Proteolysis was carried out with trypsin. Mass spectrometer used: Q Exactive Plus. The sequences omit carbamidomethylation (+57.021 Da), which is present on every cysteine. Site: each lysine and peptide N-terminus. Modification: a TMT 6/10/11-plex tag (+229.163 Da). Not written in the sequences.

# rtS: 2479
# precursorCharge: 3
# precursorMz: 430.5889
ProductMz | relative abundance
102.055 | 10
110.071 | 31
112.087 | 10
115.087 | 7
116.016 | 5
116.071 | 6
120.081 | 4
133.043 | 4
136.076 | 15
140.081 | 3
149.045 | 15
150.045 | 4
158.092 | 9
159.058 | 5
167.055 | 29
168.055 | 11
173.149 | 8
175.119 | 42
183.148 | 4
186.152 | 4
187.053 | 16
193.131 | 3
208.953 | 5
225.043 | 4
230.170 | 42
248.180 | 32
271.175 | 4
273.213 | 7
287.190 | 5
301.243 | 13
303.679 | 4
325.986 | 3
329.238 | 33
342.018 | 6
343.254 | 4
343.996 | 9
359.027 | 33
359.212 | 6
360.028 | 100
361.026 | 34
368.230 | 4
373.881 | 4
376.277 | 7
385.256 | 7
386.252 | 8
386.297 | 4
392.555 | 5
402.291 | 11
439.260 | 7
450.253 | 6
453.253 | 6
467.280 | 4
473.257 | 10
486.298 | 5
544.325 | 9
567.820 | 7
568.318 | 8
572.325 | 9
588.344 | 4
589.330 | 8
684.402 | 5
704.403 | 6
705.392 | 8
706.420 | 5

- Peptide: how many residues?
  9 residues long.

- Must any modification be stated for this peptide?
  None.

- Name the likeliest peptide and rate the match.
  1. GYRPTTPIR - high

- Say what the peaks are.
    112.087 imm(R-NH3)
  136.076 imm(Y)
  158.092 y1-NH3
  175.119 y1
  193.131 y3^2
  230.170 tag ion
  271.175 y2-NH3
  287.190 b1
  303.679 b3^2
  368.230 y3-NH3
  385.256 y3
  450.253 b2
  453.253 b6^2
  486.298 y4
  588.344 b3-H2O
  589.330 b3-NH3
  684.402 y6

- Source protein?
  Sushi domain-containing protein (LOC519737, A0A3Q1LSC6), residues 253 to 261.

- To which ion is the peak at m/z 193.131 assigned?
  The peak at m/z 193.131 belongs to y3^2, i.e. the last 3 residues (PIR), charge 2+.

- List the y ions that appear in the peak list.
  y1, y3, y4 and y6.